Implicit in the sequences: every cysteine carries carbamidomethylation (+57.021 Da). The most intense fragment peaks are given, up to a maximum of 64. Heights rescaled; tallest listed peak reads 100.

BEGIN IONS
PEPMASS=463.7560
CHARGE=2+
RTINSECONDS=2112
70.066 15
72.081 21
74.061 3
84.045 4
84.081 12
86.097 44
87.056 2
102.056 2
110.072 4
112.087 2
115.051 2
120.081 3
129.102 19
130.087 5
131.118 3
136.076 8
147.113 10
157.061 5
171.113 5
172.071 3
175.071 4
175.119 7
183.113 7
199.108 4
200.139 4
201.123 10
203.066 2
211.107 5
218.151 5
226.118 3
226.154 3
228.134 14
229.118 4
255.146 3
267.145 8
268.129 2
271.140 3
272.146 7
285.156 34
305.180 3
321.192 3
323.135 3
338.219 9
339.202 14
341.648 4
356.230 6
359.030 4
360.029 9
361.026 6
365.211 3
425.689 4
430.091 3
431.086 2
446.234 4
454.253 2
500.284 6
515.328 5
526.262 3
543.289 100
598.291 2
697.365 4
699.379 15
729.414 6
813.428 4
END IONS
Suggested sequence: LNGVPSSPR
Assignment confidence: near certain
Close rivals: none found
Elemental formula: C39H67N13O13
Mass error: -0.7 ppm
Bonds covered: 6 of 8
Source protein: Large ribosomal subunit protein uL22 (rplV, D8E056)
Measured neutral mass: 925.497 Da
Stretches of unproven order: S6-P8
Assignments: [(175.12, "y1"), (446.23, "y4"), (543.29, "y5"), (272.15, "y5++"), (699.38, "y7"), (813.43, "y8"), (228.13, "b2"), (285.16, "b3"), (255.15, "y2-NH3"), (526.26, "y5-NH3"), (211.11, "b2-NH3"), (267.15, "b3-H2O"), (268.13, "b3-NH3"), (200.14, "a2"), (157.06, "internal SS-H2O"), (172.07, "internal NG"), (175.07, "internal SS"), (271.14, "internal NGV"), (70.07, "imm. P"), (72.08, "imm. V"), (86.10, "imm. L/I"), (87.06, "imm. N"), (112.09, "imm. R-NH3")]

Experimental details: The specimen is from Segatella baroniae B14. Experimental condition: strain: B14; material: cells; medium: M2-B. Digestion: trypsin. For these measurements the instrument was Q Exactive HF and fragmentation was done by HCD.